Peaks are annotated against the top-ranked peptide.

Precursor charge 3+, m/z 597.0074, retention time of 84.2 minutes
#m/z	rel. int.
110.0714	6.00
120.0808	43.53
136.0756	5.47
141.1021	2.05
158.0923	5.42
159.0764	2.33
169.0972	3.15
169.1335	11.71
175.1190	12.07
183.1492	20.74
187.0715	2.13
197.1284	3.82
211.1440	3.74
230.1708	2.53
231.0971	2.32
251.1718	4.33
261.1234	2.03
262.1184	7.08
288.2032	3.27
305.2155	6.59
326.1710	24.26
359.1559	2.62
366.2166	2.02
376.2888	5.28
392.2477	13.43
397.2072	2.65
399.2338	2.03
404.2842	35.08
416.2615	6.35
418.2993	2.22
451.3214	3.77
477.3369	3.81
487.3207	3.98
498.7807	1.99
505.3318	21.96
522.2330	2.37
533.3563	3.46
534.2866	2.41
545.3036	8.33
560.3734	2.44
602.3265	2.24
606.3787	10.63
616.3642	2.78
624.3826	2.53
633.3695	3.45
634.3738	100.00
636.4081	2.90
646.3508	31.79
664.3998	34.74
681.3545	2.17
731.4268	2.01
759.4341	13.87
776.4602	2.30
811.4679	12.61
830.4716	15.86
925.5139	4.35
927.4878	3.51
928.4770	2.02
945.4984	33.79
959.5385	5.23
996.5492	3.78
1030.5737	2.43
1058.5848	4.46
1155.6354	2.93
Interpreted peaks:
175.12	y1 +R
288.20	y2 +L
416.26	y3 +Q
545.30	y4 +E
646.35	y5 +T
759.43	y6 +L
830.47	y7 +A
945.50	y8 +D
1058.58	y9 +I
1155.64	y10 +P
392.25	b1 +[TMTpro]-S
505.33	b2 +L
634.37	b3 +E
731.43	b4 +P
959.54	b6 +ID
1030.57	b7 +A
158.09	y1-NH3
399.23	y3-NH3
927.49	y8-H2O
928.48	y8-NH3
487.32	b2-H2O
616.36	b3-H2O
477.34	a2
606.38	a3
159.08	int DA-CO
183.15	int PI-CO
187.07	int DA
211.14	int PI
231.10	int TE
326.17	int PID
359.16	int TEQ
397.21	int PIDA
305.22	intact tag
Interpretation: [TMTpro]-SLEPIDALTEQLR
Assignment confidence: high
Elemental formula: C72[13C]7H134N18[15N]2O26; Calculated mass: 1787.9954 Da; Intensity explained: 63%; Bonds covered: 12 of 12; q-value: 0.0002; Species: Homo sapiens; Neutral mass: 1788.000 Da; Order taken from the database: none

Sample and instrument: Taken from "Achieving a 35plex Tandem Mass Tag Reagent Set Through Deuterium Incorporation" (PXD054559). The specimen is from Homo sapiens. The sample: material: cells. The protease used was trypsin. Note that fragmentation was by HCD.